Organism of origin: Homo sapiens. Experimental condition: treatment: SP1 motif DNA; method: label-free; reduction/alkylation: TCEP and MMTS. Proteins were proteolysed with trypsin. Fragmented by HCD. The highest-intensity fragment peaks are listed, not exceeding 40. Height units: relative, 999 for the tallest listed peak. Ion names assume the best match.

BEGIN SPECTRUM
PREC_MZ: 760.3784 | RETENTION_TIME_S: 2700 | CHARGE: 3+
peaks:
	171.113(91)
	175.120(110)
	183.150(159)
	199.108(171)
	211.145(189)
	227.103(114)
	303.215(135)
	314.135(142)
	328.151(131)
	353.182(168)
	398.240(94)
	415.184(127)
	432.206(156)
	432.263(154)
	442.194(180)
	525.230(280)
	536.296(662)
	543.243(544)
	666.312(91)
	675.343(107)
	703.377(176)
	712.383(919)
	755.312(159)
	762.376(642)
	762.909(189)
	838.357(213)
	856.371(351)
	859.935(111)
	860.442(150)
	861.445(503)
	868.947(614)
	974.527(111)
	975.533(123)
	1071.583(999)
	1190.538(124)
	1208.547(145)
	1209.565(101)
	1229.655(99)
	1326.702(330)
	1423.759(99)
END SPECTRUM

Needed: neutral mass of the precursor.
Take the m/z, subtract 1.00728, multiply what remains by 3, and you get 2278.113 Da.

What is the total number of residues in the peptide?
Its length is 21 residues.

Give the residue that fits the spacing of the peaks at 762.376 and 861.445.
Taking the difference yields 99.069, in agreement with valine (V), residue mass 99.068.

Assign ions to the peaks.
175.120 [y1], 303.215 [y2], 675.343 [y5], 762.376 [y6], 861.445 [y7], 974.527 [y8], 1071.583 [y9], 536.296 [y9++], 1229.655 [y11], 1326.702 [y12], 1423.759 [y13], 712.383 [y13++], 762.909 [y14++], 868.947 [y16++], 199.108 [b2], 328.151 [b3], 415.184 [b4], 543.243 [b5], 856.371 [b8], 1208.547 [b12], 703.377 [y13-H2O++], 859.935 [y16-H2O++], 860.442 [y16-NH3++], 525.230 [b5-H2O], 838.357 [b8-H2O], 1190.538 [b12-H2O], 171.113 [a2], 183.150 [internal-PL-CO], 211.145 [internal-PL], 227.103 [internal-PE], 314.135 [internal-PES], 353.182 [internal-TPPG], 442.194 [internal-PESQ], 975.533 [y8 M+1]

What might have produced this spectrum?
TPESQPDTPPGTPLVSQDEKR
Confidence in the match: 95%
Other candidates: none

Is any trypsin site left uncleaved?
The peptide has 1, after K20.

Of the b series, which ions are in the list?
b2, b3, b4, b5, b8 and b12.